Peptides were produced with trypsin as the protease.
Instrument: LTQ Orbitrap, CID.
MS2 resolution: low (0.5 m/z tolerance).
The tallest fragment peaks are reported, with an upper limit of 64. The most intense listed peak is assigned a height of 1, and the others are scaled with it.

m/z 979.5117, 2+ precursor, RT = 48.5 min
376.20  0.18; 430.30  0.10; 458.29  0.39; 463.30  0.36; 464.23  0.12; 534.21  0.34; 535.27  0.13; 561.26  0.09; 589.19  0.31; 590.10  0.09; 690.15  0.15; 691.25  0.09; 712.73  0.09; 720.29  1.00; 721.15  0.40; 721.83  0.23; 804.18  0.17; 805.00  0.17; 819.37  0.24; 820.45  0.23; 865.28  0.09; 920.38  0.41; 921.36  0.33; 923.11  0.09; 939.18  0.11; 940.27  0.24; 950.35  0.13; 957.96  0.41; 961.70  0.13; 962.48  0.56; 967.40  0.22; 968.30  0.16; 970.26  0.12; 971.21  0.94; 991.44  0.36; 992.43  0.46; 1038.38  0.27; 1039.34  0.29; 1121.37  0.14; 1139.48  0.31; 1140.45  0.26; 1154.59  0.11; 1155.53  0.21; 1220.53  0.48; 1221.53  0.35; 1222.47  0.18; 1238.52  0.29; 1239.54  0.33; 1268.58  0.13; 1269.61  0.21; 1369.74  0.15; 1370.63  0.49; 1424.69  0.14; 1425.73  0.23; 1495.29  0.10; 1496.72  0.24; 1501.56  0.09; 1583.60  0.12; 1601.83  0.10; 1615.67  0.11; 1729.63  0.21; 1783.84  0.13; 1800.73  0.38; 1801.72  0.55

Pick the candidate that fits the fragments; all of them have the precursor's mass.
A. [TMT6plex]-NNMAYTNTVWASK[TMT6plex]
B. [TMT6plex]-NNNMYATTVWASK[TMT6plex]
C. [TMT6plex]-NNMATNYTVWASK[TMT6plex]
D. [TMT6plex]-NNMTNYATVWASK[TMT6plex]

Pick D, [TMT6plex]-NNMTNYATVWASK[TMT6plex]. The matched b and y ions number 14 for A, 12 for B, 14 for C and 20 for D.

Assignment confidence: secure
Fragment annotation: y1 (376.20), y2 (463.30), y3 (534.21), y4 (720.29), y5 (819.37), y6 (920.38), y7 (991.44), y8 (1154.59), y9 (1268.58), y10 (1369.74), b2 (458.29), b3 (589.19), b4 (690.15), b5 (804.18), b6 (967.40), b7 (1038.38), b8 (1139.48), b9 (1238.52), b10 (1424.69), b6-NH3 (950.35), b8-H2O (1121.37), b9-H2O (1220.53), a2 (430.30), a3 (561.26), p-H2O^2 (970.26), y2 13C (464.23), y3 13C (535.27), b3 13C (590.10), y4 13C (721.15), b6 13C (968.30), b8 13C (1140.45), b9-H2O 13C (1221.53)